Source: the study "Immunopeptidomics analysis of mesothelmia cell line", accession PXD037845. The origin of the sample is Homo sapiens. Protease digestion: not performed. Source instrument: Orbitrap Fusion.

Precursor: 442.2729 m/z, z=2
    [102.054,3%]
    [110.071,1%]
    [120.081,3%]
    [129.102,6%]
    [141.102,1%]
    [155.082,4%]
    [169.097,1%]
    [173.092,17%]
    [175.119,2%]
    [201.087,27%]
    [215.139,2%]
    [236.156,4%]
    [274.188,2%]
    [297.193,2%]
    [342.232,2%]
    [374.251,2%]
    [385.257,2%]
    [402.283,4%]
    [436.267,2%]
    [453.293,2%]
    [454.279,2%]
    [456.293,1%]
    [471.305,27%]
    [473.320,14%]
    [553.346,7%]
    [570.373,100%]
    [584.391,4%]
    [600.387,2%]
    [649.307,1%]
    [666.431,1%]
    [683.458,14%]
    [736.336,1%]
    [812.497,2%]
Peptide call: AELPAKRV
Probability correct: 0.99
Formula: C39H70N12O11 | Intensity explained: 76% | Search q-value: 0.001 | Source protein: DNA-dependent protein kinase catalytic subunit (PRKDC, P78527) | Order not fixed by the main ion series: R7-V8
Fragment ions: y5 at 570.373, b2 at 201.087, a2 at 173.092, y4 at 473.320, y6 at 683.458, y5-NH3 at 553.346, y3 at 402.283, imm(E) at 102.054, y3-NH3 at 385.257, internal PAKR at 453.293, y6²⁺ at 342.232, internal PAK at 297.193, y2 at 274.188, y7 at 812.497, internal PA at 169.097, y6-NH3 at 666.431, internal PA-CO at 141.102, y4-NH3 at 456.293